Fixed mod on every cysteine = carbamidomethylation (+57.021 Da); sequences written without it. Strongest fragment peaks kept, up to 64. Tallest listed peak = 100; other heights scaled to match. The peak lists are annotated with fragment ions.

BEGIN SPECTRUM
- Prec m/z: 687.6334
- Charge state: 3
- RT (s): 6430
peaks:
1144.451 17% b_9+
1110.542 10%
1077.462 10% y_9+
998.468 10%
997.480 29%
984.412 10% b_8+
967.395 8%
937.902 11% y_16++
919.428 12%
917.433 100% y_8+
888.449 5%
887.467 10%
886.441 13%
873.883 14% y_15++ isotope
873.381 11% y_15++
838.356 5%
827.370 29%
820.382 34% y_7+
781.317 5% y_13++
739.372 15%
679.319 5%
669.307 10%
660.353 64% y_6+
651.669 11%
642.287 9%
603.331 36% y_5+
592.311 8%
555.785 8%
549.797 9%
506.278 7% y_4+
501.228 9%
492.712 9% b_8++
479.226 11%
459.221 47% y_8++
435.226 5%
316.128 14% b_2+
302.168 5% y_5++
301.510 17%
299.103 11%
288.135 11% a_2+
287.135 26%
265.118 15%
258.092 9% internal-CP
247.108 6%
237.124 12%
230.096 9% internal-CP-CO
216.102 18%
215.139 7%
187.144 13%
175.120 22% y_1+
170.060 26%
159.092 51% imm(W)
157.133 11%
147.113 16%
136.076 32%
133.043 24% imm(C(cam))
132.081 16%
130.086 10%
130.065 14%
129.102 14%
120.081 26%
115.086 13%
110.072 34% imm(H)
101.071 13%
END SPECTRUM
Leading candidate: WEALHAM[Oxidation]ECPCGPSLMR
Est. probability: 99%
Competing matches: n/a
Mods: oxidation on M7 | Chemical formula: C86H133N25O26S4 | Mass error: +2.3 ppm | Intensity explained: 51% | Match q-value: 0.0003 | From protein: Holocytochrome c-type synthase (HCCS, Q5F339) | Protein positions: 173-189 | Stretches of unproven order: A3-L4, H5-E8, S14-M16

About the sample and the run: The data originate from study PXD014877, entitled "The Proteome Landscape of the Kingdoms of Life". Recorded for this sample: organism: Gallus gallus; fraction: high-pH fraction 7. The peptides come from proteins digested with trypsin. Spectra from Q Exactive, fragmentation method HCD.